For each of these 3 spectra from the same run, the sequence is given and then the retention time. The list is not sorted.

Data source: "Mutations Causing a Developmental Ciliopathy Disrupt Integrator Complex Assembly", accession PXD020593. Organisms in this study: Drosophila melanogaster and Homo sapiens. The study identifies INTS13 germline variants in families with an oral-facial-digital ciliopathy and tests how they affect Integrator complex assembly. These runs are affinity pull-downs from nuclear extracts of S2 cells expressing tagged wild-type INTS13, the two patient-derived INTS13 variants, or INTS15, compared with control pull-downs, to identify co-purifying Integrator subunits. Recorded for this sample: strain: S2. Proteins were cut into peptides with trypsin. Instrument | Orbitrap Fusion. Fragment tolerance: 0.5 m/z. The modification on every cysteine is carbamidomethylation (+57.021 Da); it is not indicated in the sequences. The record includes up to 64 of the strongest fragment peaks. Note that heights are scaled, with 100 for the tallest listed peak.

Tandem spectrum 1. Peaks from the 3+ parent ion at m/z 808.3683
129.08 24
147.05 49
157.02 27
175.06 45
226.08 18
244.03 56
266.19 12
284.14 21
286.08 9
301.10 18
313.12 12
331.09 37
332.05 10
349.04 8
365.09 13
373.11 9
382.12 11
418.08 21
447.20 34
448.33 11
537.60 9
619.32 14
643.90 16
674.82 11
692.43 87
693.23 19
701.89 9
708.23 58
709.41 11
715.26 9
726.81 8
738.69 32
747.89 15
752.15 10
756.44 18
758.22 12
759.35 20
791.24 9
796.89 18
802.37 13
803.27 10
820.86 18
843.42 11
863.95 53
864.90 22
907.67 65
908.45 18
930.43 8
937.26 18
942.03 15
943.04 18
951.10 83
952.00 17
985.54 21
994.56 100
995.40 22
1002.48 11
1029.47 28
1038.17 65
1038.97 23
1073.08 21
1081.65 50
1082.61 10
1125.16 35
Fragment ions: y18 2+ (994.56), y12 2+ (692.43), y17 2+ (951.10), y16 2+ (907.67), y19 2+ (1038.17), b3-H2O (244.03), y15 2+ (863.95), y20 2+ (1081.65), y1 (147.05), b2 (175.06), b4-H2O or y5 2+ (331.09), y21 2+ (1125.16), y3 (447.20), b2-H2O (157.02), y1-H2O (129.08), b5-H2O (418.08), y18-H2O 2+ (985.54), y2 (284.14), y14 2+ (820.86), y13 2+ (756.44), y11 2+ (643.90), y17-H2O 2+ (942.03), p-H2O 3+ (802.37), y6 (758.22), y3 iso1 (448.33), b4 (349.04)
Assignment: SSSSSSSSSQQPGRPSMPVDYHK
Posterior probability: 0.99
RT (min): 12.4

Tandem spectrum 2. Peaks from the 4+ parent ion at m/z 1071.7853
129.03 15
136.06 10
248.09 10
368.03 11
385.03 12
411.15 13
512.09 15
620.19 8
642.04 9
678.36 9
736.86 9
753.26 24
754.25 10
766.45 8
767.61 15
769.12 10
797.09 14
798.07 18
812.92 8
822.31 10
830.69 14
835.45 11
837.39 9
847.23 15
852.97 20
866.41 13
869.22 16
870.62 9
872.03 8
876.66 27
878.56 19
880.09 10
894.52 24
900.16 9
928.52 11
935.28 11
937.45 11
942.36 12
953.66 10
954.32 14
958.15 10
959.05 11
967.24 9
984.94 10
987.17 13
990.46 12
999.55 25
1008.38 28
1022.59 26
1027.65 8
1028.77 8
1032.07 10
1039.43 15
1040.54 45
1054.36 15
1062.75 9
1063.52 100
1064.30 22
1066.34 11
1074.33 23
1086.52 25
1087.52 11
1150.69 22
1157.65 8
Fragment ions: y6 (753.26), b18 2+ (1150.69), y4 (512.09), y1-H2O or b2 2+ (129.03), b13 2+ (830.69), y3 (411.15), y7 (866.41), b3 (385.03), y8 (937.45), y2 (248.09), y6 iso1 (754.25), immonium Y (136.06), b12 2+ (766.45)
Assignment: KQQQLQQQQHQQQQQQQQQQAAAQADYTALLQTYTK
Posterior probability: 0.99
RT (min): 21.4

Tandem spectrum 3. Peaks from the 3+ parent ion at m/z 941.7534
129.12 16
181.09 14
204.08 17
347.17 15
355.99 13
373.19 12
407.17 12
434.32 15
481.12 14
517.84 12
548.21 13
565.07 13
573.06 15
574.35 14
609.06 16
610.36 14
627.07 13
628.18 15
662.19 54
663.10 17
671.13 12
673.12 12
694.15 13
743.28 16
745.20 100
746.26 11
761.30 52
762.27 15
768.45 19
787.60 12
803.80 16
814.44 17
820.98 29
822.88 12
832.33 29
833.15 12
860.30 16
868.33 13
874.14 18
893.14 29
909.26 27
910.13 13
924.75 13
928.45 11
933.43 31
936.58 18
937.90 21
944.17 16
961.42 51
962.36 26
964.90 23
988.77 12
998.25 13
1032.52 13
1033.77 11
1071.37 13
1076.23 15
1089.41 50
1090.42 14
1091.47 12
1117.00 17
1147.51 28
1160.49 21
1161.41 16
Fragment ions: y6 (662.19), y7 (761.30), y9 (961.42), y11 (1089.41), b8 or b19 2+ (832.33), b11 (1147.51), y9 iso1 (962.36), y12 (1160.49), y6 iso1 (663.10), b18 2+ (803.80), y8 (860.30), y7-H2O or b7-H2O (743.28), y7 iso1 (762.27), y3 (347.17), b5 (573.06), y4 (434.32), b10 (1076.23), y11 iso1 (1090.42), y5 (548.21), y10 (1032.52)
Assignment: M(+15.99)PPCATSADEAGSGGGSGGAGATVVNNSSLK
Posterior probability: 0.99
RT (min): 17.5